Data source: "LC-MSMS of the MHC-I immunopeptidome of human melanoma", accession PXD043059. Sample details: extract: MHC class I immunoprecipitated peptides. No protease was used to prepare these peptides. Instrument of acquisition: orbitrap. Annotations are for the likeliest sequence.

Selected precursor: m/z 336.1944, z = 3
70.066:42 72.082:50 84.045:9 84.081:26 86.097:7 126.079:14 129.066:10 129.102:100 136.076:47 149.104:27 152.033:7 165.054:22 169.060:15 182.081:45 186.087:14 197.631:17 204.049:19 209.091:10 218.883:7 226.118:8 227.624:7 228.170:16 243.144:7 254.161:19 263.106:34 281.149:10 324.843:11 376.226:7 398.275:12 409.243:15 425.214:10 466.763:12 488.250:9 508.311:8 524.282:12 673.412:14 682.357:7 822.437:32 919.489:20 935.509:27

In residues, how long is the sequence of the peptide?
Residue count: 9.

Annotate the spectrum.
- 182.081: y1 +Y
- 281.149: y2 +V
- 409.243: y3 +K
- 508.311: y4 +V
- 186.087: b2 +GQ
- 466.763: y8-NH3(2+)
- 169.060: b2-NH3
- 398.275: internal AVKV
- 72.082: imm V
- 84.045: imm Q-NH3
- 84.081: imm K-NH3
- 136.076: imm Y

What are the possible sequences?
GQNKAVKVY (confidence 99%)

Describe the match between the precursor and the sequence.
Error in ppm: +0.6 (calculated m/z 336.1942).

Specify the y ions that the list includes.
y1, y2, y3 and y4.

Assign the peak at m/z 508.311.
Assignment for m/z 508.311: y4, i.e. the last 4 residues (VKVY), charge 1+.